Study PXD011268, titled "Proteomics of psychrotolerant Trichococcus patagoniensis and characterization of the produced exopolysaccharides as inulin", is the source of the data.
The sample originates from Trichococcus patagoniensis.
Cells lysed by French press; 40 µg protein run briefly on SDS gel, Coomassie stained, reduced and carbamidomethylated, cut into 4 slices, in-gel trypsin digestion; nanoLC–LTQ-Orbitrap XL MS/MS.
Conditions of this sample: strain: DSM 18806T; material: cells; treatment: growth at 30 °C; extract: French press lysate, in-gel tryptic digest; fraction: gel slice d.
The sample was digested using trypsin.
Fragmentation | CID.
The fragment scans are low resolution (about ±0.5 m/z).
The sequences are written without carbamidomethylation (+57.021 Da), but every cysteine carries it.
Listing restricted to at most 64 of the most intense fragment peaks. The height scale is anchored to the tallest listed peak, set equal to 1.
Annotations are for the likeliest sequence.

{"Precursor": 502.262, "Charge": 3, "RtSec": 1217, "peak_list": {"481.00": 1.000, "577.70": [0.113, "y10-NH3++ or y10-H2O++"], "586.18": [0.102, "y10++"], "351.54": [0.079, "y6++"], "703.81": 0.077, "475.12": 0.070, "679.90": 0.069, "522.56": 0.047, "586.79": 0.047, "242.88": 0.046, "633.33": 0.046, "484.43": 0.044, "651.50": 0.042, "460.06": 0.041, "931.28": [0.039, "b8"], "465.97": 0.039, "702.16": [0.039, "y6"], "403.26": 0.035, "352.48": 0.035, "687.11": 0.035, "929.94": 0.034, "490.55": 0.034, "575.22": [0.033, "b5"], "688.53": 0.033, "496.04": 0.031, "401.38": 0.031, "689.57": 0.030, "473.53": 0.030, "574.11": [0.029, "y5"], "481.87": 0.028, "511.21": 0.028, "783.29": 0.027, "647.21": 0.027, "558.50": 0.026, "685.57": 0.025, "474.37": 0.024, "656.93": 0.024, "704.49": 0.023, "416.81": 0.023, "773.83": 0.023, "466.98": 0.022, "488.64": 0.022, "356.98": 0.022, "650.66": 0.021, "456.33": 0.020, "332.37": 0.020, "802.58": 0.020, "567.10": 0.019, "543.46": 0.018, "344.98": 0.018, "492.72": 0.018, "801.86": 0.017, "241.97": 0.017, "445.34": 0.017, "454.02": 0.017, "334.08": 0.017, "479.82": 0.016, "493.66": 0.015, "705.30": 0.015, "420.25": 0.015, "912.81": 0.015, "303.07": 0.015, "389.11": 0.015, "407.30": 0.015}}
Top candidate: M(+15.99)GEQIEVQIEKGK
P(correct): 99%
Mods: oxidation on M1 | Calculated monoisotopic mass: 1503.7603 Da | Intensity explained: 14% | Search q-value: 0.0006 | Residues the ladder does not order: M1-E3, Q4-I5, E6-V7, I9-K13